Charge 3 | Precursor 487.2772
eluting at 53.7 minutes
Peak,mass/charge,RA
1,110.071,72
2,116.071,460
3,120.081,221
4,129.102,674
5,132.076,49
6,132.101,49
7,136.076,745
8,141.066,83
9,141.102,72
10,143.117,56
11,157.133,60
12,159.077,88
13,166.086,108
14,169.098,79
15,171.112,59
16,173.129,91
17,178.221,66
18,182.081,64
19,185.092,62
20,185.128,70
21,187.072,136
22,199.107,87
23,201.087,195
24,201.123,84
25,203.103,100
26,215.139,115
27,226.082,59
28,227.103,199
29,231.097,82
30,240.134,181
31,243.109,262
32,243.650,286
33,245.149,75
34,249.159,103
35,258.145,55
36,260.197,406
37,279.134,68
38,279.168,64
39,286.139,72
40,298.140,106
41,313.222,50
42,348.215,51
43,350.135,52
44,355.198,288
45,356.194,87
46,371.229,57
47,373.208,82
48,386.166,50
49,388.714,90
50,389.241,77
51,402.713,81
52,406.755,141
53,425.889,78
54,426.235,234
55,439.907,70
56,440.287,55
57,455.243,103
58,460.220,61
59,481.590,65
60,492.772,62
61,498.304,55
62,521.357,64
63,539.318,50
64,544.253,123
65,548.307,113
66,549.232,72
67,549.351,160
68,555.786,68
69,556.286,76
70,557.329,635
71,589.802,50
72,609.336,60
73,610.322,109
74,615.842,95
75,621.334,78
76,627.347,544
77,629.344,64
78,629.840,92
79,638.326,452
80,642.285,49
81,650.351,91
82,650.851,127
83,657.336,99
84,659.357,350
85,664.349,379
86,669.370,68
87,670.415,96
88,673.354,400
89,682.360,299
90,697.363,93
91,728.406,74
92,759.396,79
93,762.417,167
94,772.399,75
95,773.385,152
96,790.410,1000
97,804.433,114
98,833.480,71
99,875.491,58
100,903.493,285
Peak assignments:
m/z 132.10: y1 +I
m/z 260.20: y2 +K
m/z 389.24: y3 +E
m/z 243.65: y4++ +P
m/z 557.33: y5 +A
m/z 279.17: y5++
m/z 670.42: y6 +I
m/z 833.48: y7 +Y
m/z 313.22: b3 +KLA
m/z 498.30: b5 +QG
m/z 627.35: b6 +E
m/z 790.41: b7 +Y
m/z 903.49: b8 +I
m/z 371.23: y3-H2O
m/z 539.32: y5-H2O
m/z 609.34: b6-H2O
m/z 610.32: b6-NH3
m/z 772.40: b7-H2O
m/z 773.39: b7-NH3
m/z 762.42: a7
m/z 298.14: internal APE
m/z 350.14: internal GEY
m/z 355.20: internal PEK
m/z 386.17: internal AQGE
m/z 426.24: internal APEK
m/z 136.08: imm. Y
Ranked matches:
  KLAQGEYIAPEKI	99%
Elemental formula: C67H110N16O20; Monoisotopic mass: 1458.8082 Da; Precursor error: +1.1 ppm; Bond coverage: 9 of 12; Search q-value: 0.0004; Residues the ladder does not order: K1-A3, Q4-G5

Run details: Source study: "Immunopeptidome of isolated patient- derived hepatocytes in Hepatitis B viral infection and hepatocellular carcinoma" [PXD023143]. The sample was prepared from Homo sapiens. Experimental condition: extract: HLA-I bound peptides (immunoprecipitation). Enzyme field: none; sample not digested. Acquired on Orbitrap Fusion Lumos with HCD.